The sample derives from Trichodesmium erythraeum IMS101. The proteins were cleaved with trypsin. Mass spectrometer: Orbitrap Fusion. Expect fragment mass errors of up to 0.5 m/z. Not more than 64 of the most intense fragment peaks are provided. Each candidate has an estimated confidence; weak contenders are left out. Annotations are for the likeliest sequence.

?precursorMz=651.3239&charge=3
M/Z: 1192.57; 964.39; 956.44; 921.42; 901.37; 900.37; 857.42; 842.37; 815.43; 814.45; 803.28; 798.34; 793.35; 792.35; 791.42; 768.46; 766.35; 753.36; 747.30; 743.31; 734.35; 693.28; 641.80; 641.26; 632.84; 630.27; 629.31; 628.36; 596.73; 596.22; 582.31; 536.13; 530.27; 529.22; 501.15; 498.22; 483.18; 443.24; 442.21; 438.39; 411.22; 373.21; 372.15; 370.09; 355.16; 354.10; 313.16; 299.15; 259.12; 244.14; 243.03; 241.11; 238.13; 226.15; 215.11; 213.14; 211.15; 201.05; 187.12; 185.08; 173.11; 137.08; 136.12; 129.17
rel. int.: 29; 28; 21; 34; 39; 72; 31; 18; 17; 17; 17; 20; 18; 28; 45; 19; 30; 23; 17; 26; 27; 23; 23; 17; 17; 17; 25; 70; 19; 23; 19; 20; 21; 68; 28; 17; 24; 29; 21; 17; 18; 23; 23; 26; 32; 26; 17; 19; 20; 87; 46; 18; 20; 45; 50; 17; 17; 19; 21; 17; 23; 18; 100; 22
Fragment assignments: 136.12 [imm Y], 215.11 [a2], 226.15 [y2-H2O], 243.03 [b2], 244.14 [y2], 354.10 [b3-H2O], 355.16 [y3-H2O or b3-NH3], 372.15 [b3], 373.21 [y3], 483.18 [b4-H2O], 501.15 [b4], 529.22 [y5], 530.27 [y5 isotope], 596.22 [b5-H2O], 628.36 [y6], 629.31 [y6 isotope], 743.31 [b6], 791.42 [y7], 792.35 [y7 isotope], 1192.57 [y11-NH3]
Shortlist:
- IEEELEPGTYYVGVEPK (almost certain)
Modifications: none
Calculated mass: 1950.9462 Da
Precursor error: +1.9 ppm
Explained intensity: 46%
Bond coverage: 9 of 16
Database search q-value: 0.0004
Observed mass: 1950.950 Da
Stretches of unproven order: I1-E2, L5-E6, P7-Y10, G13-V14, P16-K17